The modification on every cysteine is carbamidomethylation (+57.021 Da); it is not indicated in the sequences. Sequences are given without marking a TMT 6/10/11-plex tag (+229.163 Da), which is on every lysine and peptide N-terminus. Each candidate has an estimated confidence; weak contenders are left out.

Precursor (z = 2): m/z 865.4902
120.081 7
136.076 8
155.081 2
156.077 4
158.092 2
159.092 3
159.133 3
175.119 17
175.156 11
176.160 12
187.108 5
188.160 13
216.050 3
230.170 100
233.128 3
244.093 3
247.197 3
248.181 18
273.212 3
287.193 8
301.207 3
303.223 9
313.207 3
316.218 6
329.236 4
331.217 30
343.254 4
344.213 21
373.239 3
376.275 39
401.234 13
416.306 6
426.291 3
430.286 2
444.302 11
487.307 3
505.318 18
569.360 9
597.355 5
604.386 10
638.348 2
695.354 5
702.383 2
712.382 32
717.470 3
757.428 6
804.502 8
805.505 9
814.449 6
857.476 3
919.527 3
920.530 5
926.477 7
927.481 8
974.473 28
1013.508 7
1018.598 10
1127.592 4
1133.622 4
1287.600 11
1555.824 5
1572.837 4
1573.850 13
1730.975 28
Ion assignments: 376.275 [y1]; 505.318 [y2]; 604.386 [y3]; 717.470 [y4]; 804.502 [y5]; 919.527 [y6]; 1018.598 [y7]; 1133.622 [y8]; 344.213 [b1]; 401.234 [b2]; 597.355 [b4]; 712.382 [b5]; 926.477 [b7]; 1013.508 [b8]; 487.307 [y2-H2O]; 695.354 [b5-NH3]; 316.218 [a1]; 373.239 [a2]; 569.360 [a4]; 230.170 [whole tag]; 927.481 [b7 iso1]
Possible identities:
#1 NGPVDVDSLVEK (confidence 0.99)
PTMs: only the fixed ones; Formula: C70[13C]8H130N16[15N]2O25; Calculated mass: 1728.9664 Da; Cleavages seen: 10 of 11; Measured neutral mass: 1728.966 Da; Order not shown by the fragments: P3-V4

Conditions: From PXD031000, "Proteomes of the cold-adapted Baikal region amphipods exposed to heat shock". Recorded for this sample: organism: Eulimnogammarus verrucosus; material: whole body; mixed conditions: heat shock (24.6 °C, 24 h), control 6 °C before and after exposition, pooled reference. The protease here was trypsin. Acquisition instrument: Q Exactive. The software merged each recognised isotope cluster into one peak at charge 1.